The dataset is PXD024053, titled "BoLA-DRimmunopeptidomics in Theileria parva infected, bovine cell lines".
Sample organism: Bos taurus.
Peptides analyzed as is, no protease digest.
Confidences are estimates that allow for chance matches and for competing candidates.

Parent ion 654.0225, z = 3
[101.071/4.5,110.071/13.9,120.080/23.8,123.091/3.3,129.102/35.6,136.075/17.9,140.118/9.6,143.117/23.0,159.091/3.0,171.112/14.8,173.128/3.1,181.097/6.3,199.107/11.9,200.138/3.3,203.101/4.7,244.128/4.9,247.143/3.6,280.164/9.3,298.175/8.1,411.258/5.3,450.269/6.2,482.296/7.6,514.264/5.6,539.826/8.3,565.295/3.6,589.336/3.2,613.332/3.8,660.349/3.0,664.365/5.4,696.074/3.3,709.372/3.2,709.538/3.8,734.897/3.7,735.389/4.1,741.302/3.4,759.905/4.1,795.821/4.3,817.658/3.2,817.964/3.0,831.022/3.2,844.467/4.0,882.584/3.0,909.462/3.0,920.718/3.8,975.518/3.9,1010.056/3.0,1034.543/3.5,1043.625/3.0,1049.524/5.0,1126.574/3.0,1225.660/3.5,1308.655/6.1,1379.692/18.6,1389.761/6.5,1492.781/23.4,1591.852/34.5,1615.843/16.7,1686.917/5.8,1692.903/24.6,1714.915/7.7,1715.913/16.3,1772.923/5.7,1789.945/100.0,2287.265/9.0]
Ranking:
- AVPTVLAMKNGDVVDKFVG (prob. 0.99)
Calculated mass: 1959.0499 Da; Intensity explained: 58%; Backbone bonds with an ion: 10 of 18; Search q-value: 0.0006; From protein: Thioredoxin, mitochondrial (TXN2, Q95108); Species: Bos taurus
Marked peaks:
[101.071/4.5 <?>,110.071/13.9 <?>,120.080/23.8 <Imm-F>,123.091/3.3 <?>,129.102/35.6 <?>,136.075/17.9 <?>,140.118/9.6 <?>,143.117/23.0 <a2>,159.091/3.0 <?>,171.112/14.8 <b2>,173.128/3.1 <?>,181.097/6.3 <PT-H2O internal>,199.107/11.9 <PT internal>,200.138/3.3 <?>,203.101/4.7 <?>,244.128/4.9 <DK internal>,247.143/3.6 <FV internal>,280.164/9.3 <VPT-H2O internal>,298.175/8.1 <VPT internal>,411.258/5.3 <PTVL internal>,450.269/6.2 <y4>,482.296/7.6 <PTVLA internal>,514.264/5.6 <?>,539.826/8.3 <?>,565.295/3.6 <y5>,589.336/3.2 <?>,613.332/3.8 <PTVLAM internal>,660.349/3.0 <?>,664.365/5.4 <y6>,696.074/3.3 <?>,709.372/3.2 <?>,709.538/3.8 <?>,734.897/3.7 <?>,735.389/4.1 <?>,741.302/3.4 <?>,759.905/4.1 <?>,795.821/4.3 <?>,817.658/3.2 <?>,817.964/3.0 <?>,831.022/3.2 <?>,844.467/4.0 <?>,882.584/3.0 <?>,909.462/3.0 <?>,920.718/3.8 <?>,975.518/3.9 <?>,1010.056/3.0 <?>,1034.543/3.5 <?>,1043.625/3.0 <?>,1049.524/5.0 <y10>,1126.574/3.0 <?>,1225.660/3.5 <?>,1308.655/6.1 <y12>,1379.692/18.6 <y13>,1389.761/6.5 <?>,1492.781/23.4 <y14>,1591.852/34.5 <y15>,1615.843/16.7 <?>,1686.917/5.8 <?>,1692.903/24.6 <y16>,1714.915/7.7 <?>,1715.913/16.3 <?>,1772.923/5.7 <y17-NH3>,1789.945/100.0 <y17>,2287.265/9.0 <?>]